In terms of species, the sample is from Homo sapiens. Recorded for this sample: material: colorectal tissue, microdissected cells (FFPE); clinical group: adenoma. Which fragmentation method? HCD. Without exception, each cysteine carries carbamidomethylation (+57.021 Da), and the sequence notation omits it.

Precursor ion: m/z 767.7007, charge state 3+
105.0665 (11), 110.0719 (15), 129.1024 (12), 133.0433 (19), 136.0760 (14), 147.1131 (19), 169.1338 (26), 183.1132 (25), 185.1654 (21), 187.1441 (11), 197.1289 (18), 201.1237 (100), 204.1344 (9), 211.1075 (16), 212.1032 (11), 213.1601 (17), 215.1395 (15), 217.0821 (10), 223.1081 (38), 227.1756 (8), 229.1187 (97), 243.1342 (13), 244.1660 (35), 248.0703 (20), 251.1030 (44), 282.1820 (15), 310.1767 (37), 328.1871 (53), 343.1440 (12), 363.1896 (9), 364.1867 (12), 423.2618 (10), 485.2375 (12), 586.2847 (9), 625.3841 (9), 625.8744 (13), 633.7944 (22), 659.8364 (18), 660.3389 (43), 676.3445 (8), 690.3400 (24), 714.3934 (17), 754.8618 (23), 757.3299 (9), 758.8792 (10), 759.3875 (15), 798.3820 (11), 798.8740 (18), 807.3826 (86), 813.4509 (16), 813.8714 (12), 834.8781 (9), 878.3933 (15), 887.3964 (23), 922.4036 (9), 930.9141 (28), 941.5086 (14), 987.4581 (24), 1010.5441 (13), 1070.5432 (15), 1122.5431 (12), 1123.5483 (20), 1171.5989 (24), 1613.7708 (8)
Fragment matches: 485.24 [y4], 586.28 [y5 +T], 987.46 [y8 +HTY], 1613.77 [y15], 807.38 [y15²⁺], 887.40 [y16²⁺ +C], 930.91 [y17²⁺ +S], 229.12 [b2 +EV], 328.19 [b3 +V], 217.08 [y2-H2O], 798.38 [y15-H2O²⁺], 798.87 [y15-NH3²⁺], 878.39 [y16-H2O²⁺], 922.40 [y17-NH3²⁺], 211.11 [b2-H2O], 310.18 [b3-H2O], 423.26 [b4-H2O], 201.12 [a2], 185.17 [int. VL-CO], 187.14 [int. LT-CO], 197.13 [int. LT-H2O], 212.10 [int. PN], 213.16 [int. VL], 215.14 [int. LT], 243.13 [int. IE], 248.07 [int. SC], 110.07 [immonium H], 133.04 [immonium C(cam)], 136.08 [immonium Y]
Putative peptide: EVVLSCPNGGSLTHTYTHIES
Reliability: fairly high
Mods: only the fixed ones | Formula: C98H153N27O35S | Precursor mass error: +2.6 ppm | Matched intensity: 54% | Source protein: Mucin-2 (MUC2, Q02817) | Protein positions: 5241-5261 | Stretches of unproven order: E1-V2, P7-T13, H14-Y16, H18-S21